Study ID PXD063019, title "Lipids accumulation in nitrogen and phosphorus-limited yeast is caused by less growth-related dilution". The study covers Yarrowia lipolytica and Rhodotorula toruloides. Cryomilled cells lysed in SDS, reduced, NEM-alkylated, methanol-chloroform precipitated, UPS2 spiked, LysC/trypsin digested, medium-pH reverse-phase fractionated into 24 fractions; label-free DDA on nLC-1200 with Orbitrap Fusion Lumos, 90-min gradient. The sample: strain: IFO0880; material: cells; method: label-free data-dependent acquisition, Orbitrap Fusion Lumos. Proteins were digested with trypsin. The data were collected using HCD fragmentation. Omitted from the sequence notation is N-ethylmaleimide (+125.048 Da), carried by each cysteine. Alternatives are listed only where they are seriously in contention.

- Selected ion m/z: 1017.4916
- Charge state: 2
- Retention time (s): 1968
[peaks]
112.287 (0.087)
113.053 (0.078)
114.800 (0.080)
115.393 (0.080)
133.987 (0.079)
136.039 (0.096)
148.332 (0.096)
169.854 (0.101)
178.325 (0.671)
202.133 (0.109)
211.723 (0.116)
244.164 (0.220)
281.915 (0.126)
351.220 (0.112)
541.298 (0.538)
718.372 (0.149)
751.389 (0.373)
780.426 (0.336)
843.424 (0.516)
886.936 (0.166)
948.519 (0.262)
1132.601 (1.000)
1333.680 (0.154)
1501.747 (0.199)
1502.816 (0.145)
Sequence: SSSSPSPASNPSPAPAAPAEPK
How sure: probable, 90%
PTMs: none | Molecular formula: C86H136N24O33 | Calculated monoisotopic mass: 2032.9702 Da | Precursor error: -0.7 ppm | Cleavages seen: 9 of 21 | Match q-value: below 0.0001 | Species: Rhodotorula toruloides | Observed mass: 2032.969 Da | Termini: one end was not made by the enzyme | Order taken from the database: P5-S6, P7-A8, S9-N10, P11-S12, P13-A14, P15-A17, P18-E20, P21-K22
Peak labels: y2 +PK 244.16, y5 +PAE 541.30, y8 +PAA 780.43, y10 +PA 948.52, y12 +PS 1132.60, y14 +SN 1333.68, y16 +PA 1501.75, y16++ 751.39, y18++ +PS 843.42, y19++ +S 886.94